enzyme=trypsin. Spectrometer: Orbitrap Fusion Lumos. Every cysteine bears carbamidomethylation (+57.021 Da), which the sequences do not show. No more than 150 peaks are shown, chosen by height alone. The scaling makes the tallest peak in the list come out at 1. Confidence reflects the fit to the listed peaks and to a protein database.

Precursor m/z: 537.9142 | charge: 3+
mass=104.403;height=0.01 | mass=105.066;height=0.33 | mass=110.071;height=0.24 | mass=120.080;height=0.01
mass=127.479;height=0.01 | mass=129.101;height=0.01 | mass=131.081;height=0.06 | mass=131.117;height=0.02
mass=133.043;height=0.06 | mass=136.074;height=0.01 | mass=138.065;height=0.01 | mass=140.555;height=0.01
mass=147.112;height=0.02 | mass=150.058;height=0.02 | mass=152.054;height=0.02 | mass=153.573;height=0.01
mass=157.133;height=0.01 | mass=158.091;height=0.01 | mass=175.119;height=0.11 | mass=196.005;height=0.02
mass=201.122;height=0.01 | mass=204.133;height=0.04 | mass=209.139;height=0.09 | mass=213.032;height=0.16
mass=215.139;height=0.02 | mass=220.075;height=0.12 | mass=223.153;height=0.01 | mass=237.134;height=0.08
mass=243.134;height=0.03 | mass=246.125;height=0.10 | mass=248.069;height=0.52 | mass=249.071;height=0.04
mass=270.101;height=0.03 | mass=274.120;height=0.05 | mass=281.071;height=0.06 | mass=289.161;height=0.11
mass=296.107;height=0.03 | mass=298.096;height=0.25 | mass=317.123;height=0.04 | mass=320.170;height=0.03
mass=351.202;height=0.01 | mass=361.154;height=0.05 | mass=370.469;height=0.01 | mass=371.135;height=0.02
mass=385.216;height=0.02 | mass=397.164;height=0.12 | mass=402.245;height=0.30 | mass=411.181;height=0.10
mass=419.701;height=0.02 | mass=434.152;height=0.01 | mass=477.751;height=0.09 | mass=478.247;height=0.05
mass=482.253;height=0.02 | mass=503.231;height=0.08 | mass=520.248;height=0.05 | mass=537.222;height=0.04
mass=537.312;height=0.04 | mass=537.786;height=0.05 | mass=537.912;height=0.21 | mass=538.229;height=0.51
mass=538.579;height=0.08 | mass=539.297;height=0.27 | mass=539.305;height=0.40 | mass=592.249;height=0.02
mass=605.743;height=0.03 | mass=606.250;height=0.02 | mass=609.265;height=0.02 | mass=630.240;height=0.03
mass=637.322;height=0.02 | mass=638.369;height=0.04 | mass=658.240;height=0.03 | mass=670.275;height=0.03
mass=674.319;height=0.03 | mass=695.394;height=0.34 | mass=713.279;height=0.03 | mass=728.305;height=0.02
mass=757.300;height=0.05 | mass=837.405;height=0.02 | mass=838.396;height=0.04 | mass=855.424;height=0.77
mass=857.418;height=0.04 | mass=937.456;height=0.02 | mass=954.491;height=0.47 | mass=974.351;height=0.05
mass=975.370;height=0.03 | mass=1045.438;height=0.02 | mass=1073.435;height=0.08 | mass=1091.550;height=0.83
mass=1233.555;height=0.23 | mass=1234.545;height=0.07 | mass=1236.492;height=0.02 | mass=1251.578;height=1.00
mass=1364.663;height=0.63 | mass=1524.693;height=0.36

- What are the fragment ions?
  1251.58: y_10+ | 1091.55: y_9+ | 855.42: y_7+ | 1364.66: y_11+ | 248.07: b_2+ | 954.49: y_8+ | 1524.69: y_12+ | 695.39: y_6+ | 402.25: y_3+ | 298.10: internal CH | 110.07: Imm-H | 537.91: precursor+++ | 397.16: internal CHV | 220.08: a_2+ | 289.16: y_2+ | 175.12: y_1+ | 246.13: internal CI-CO | 411.18: internal ICH | 209.14: internal HV-CO | 477.75: y_8++ | 237.13: internal HV | 1073.44: b_9+ | 133.04: Imm-C(cam) | 361.15: b_3+ | 274.12: internal CI | 838.40: y_7-NH3+ | 638.37: y_5+ | 249.07: b_2+ isotope | 658.24: b_5+ | 605.74: b_10++ | 674.32: y_11-NH3++ | 270.10: internal CH-CO | 419.70: y_7-NH3++ | 385.22: y_3-NH3+ | 1045.44: a_9+ | 937.46: y_8-NH3+ | 434.15: internal CIC | 158.09: y_1-NH3+

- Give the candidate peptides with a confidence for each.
  1. SCICHVCGVHLNR	99%

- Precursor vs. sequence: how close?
  Compared with the calculated m/z (537.9149), the error amounts to -1.3 ppm.

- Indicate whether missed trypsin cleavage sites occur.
  Count: 0.